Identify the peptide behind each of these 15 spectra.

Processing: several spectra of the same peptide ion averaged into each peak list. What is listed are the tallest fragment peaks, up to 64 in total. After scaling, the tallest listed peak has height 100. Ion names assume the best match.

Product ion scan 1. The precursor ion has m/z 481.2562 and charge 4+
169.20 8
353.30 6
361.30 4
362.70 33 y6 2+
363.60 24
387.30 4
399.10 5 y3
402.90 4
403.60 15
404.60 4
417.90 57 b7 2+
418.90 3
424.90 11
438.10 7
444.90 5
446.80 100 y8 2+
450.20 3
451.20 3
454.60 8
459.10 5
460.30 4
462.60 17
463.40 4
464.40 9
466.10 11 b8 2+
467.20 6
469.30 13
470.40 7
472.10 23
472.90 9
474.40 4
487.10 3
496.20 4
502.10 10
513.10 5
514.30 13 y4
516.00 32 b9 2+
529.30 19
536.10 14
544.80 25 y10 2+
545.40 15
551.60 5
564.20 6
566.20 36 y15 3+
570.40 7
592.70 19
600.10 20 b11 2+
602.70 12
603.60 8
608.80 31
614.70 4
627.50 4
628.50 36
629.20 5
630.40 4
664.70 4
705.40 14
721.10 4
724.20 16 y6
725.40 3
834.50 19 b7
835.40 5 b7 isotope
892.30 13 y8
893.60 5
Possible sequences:
  ILHEHGFPVPAPIDHSR | 0.99
Formula: C88H132N26O23
Intensity explained: 46%
Bond coverage: 7 of 16

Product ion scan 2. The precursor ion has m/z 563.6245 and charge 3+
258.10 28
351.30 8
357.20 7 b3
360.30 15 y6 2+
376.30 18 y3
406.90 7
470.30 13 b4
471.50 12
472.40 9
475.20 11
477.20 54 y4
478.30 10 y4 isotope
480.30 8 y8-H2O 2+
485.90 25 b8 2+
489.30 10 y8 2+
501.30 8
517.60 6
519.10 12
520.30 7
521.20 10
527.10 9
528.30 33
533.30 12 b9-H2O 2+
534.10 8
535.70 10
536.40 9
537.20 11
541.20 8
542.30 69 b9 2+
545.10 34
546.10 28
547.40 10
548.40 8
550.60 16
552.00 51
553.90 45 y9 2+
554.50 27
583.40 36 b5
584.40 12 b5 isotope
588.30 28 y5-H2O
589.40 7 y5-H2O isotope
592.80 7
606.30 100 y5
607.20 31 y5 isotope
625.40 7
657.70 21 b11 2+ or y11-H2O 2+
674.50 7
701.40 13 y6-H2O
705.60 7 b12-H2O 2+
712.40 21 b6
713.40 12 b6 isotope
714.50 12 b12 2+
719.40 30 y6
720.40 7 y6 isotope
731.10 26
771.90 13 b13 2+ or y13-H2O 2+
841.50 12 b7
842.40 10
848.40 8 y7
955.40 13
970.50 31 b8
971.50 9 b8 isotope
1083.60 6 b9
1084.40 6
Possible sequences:
  KVELLEEELETNDK | 0.99
Formula: C72H121N17O29
Intensity explained: 61%
Bond coverage: 10 of 13

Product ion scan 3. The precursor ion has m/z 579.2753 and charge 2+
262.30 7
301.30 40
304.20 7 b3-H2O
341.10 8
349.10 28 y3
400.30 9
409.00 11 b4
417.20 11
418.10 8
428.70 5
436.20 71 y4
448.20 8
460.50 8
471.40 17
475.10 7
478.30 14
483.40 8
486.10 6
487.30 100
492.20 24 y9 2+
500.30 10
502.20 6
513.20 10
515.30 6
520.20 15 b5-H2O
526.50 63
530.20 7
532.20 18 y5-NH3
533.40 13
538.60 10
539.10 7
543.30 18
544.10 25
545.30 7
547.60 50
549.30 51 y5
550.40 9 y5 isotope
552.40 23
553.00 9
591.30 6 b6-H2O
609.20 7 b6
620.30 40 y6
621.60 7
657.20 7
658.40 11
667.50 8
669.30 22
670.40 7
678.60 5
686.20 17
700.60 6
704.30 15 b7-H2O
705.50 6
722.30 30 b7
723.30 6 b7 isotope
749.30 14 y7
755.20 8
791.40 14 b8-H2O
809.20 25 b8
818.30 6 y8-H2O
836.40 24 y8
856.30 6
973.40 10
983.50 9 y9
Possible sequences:
  SSFSEALSSSR | 0.99
Formula: C47H76N14O20
Intensity explained: 40%
Bond coverage: 7 of 10

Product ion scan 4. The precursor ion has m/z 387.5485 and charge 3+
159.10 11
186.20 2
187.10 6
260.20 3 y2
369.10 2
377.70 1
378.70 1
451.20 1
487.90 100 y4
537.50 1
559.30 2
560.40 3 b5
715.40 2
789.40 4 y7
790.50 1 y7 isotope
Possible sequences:
  SFHSTLEVIK | 0.99
Formula: C53H85N13O16
Intensity explained: 79%
Bond coverage: 4 of 9

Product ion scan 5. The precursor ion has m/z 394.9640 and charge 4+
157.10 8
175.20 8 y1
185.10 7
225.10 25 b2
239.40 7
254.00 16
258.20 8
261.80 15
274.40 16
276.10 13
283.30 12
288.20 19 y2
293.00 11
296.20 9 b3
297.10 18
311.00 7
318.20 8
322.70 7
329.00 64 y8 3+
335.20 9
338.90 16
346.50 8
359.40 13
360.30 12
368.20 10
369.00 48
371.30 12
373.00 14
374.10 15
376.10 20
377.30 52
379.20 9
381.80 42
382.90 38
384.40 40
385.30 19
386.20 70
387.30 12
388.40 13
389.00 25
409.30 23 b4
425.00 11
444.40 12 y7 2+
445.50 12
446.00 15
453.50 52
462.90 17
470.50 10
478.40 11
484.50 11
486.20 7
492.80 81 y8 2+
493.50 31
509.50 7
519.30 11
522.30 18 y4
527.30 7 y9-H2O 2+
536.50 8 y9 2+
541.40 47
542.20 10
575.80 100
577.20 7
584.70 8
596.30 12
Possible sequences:
  SHAIPSPDHIPHIR | 0.99
Formula: C70H109N23O19
Intensity explained: 21%
Bond coverage: 9 of 13

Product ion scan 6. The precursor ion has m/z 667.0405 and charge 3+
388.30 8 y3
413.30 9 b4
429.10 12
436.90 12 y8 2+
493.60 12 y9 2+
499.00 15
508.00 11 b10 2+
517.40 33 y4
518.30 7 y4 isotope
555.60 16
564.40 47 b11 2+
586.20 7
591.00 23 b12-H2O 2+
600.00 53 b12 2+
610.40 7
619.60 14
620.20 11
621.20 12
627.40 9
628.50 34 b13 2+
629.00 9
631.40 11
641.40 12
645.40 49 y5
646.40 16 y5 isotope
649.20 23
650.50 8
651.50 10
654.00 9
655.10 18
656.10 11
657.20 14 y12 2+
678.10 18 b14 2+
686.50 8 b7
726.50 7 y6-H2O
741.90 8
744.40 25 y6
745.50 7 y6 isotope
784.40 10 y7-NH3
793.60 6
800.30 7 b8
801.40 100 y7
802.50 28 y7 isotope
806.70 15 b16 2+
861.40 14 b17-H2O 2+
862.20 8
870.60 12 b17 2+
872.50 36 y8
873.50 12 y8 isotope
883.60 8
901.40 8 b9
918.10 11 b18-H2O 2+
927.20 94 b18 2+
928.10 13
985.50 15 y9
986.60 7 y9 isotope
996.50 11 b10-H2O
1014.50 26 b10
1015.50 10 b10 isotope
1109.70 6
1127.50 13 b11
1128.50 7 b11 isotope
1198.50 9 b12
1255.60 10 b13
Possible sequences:
  LGLESSVNTLLAGVQEQLK | 0.99
Formula: C87H151N23O30
Intensity explained: 76%
Bond coverage: 13 of 18

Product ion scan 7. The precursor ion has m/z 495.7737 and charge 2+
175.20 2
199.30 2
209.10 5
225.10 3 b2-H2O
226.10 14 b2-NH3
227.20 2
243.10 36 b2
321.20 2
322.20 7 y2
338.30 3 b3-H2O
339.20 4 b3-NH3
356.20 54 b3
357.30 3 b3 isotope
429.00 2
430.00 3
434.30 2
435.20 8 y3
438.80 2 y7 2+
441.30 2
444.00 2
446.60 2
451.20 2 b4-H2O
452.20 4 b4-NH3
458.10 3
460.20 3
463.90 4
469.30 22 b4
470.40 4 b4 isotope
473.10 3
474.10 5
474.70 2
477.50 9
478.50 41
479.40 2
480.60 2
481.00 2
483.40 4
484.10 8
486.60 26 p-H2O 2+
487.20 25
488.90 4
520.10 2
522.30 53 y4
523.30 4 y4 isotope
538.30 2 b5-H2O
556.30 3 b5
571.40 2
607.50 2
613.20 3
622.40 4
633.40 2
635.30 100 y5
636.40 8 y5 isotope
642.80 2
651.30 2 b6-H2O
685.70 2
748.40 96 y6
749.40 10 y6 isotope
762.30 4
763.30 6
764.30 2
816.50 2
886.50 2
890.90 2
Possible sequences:
  NQIISIM(+15.99)R | 0.99
Formula: C41H75N13O13S
Intensity explained: 73%
Bond coverage: 6 of 7

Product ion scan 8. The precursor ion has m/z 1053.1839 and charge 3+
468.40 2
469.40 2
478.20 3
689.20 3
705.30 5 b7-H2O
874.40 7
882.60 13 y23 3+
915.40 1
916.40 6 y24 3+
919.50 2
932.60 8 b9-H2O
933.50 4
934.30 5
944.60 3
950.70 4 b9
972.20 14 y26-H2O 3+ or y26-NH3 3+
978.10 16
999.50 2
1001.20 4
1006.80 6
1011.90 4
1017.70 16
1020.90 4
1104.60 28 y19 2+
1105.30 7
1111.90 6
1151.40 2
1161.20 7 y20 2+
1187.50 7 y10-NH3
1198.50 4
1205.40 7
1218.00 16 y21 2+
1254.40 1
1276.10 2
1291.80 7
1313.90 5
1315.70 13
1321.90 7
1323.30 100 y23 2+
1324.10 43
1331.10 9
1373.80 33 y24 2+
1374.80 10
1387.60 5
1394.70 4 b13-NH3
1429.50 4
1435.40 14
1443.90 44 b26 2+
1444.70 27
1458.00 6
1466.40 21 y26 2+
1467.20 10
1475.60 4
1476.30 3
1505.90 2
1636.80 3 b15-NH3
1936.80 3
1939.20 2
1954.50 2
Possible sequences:
  LIGQTPINISNFINQGENGALM(+15.99)EYHDPR | 0.90
Formula: C137H213N39O45S
Intensity explained: 52%
Bond coverage: 7 of 27

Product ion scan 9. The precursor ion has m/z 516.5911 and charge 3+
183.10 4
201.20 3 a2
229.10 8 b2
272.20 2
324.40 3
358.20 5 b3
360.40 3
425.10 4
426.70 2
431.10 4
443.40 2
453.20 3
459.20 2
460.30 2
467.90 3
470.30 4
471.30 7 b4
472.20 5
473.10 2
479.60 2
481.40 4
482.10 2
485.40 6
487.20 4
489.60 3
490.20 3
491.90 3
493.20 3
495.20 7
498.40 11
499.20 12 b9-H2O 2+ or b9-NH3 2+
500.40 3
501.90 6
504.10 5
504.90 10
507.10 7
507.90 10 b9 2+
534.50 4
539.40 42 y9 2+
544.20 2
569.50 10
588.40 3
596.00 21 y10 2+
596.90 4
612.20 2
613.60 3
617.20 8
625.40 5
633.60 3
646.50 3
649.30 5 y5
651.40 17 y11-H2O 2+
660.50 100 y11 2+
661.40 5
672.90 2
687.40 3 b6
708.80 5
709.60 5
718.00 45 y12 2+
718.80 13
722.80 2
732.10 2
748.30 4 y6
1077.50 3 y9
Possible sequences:
  LDEISEIVDSYHK | 0.99
Formula: C68H106N16O25
Intensity explained: 58%
Bond coverage: 8 of 12

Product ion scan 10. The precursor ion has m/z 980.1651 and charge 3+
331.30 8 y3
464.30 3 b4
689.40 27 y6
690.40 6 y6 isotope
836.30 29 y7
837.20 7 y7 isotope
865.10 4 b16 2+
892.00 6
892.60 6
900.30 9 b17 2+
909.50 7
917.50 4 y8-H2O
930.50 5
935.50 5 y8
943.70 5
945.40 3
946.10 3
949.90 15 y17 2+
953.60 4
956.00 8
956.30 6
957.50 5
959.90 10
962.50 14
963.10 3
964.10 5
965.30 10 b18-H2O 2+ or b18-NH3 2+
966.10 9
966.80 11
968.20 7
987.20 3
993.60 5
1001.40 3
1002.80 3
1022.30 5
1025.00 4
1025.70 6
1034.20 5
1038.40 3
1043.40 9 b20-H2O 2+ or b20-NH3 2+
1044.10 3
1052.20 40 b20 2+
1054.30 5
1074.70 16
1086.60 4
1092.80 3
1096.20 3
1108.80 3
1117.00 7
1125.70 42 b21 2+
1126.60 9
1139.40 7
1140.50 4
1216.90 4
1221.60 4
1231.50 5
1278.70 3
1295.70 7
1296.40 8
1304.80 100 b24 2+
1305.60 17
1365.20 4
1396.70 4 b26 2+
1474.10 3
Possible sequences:
  NIVHGGFITTM(+15.99)LDEALAFGVFPNFPSK | 0.90
Formula: C137H204N32O38S
Intensity explained: 54%
Bond coverage: 9 of 26

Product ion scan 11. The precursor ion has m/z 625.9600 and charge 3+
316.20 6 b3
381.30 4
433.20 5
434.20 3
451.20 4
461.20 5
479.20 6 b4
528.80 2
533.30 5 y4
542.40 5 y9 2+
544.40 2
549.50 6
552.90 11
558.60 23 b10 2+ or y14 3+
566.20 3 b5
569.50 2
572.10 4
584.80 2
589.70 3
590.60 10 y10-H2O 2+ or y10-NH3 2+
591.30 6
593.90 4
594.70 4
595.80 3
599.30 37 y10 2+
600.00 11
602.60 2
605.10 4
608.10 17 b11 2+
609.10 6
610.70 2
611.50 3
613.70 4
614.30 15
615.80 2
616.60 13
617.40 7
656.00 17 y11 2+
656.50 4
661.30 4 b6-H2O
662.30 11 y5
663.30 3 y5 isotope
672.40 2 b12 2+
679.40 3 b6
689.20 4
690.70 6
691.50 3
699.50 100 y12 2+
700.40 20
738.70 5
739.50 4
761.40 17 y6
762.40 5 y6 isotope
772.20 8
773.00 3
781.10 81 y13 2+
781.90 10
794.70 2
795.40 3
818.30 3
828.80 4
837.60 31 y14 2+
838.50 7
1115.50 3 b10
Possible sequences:
  SDLYSINHGQVEM(+15.99)NPR | 0.99
Formula: C78H122N24O28S
Intensity explained: 63%
Bond coverage: 9 of 15

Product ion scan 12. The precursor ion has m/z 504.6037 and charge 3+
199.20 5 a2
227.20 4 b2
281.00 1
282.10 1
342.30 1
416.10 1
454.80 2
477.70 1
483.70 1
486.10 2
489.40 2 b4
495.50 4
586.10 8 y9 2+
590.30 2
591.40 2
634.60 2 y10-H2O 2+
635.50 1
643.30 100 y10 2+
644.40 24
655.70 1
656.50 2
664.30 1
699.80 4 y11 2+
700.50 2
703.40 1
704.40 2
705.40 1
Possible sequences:
  LIDFDINHLQQR | 0.90
Formula: C67H106N20O20
Intensity explained: 70%
Bond coverage: 4 of 11

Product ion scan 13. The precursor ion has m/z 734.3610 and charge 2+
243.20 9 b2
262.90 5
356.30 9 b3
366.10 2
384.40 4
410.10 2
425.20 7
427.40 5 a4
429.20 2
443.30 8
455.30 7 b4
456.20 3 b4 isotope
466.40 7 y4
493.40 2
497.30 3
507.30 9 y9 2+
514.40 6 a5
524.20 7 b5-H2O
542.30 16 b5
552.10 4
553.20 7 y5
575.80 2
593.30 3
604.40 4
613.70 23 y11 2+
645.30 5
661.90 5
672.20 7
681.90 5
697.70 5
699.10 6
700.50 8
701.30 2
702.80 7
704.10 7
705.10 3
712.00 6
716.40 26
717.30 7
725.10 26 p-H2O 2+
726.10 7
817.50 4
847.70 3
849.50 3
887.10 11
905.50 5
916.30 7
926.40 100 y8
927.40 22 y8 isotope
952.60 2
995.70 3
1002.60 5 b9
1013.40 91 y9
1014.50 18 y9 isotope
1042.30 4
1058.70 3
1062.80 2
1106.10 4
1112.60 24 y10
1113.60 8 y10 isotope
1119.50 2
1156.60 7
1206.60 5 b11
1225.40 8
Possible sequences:
  LEIVSPEFSGM(+15.99)SR | 0.99
Formula: C63H102N16O22S
Intensity explained: 65%
Bond coverage: 7 of 12

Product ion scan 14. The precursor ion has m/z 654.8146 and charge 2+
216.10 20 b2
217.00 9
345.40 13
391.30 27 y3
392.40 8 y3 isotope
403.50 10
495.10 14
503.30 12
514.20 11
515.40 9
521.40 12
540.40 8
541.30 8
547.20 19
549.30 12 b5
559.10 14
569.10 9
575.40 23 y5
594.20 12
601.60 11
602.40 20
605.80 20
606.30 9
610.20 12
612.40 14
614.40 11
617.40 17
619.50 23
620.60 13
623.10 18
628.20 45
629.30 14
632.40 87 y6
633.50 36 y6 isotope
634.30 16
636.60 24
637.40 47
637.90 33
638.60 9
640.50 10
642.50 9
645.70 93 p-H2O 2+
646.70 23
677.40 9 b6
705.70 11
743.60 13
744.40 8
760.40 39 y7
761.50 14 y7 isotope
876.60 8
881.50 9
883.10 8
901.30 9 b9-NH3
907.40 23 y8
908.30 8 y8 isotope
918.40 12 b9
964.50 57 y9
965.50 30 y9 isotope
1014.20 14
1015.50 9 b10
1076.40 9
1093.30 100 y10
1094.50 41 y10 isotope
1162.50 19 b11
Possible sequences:
  SQEGFQGPSPFK | 0.99
Formula: C59H85N15O19
Intensity explained: 52%
Bond coverage: 9 of 11

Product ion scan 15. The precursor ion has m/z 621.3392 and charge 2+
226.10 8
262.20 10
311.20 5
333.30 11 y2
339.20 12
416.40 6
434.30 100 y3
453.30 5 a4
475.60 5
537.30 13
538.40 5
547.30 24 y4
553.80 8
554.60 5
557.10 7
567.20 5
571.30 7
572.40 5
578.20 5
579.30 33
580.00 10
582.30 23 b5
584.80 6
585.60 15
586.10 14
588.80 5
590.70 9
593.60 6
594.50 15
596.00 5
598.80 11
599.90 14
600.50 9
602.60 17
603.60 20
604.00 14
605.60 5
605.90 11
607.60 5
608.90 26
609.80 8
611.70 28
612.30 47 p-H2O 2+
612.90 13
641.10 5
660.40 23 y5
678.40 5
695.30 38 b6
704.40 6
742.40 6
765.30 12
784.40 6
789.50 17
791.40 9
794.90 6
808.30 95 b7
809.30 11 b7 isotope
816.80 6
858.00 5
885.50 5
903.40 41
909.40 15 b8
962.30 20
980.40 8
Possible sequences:
  M(+15.99)VHPTLITWK | 0.90
Formula: C58H92N14O14S
Intensity explained: 41%
Bond coverage: 4 of 9

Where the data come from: Biological source: Schizosaccharomyces pombe. Fragmentation: CID. Fragment masses are of low resolution, good to about 0.5 m/z.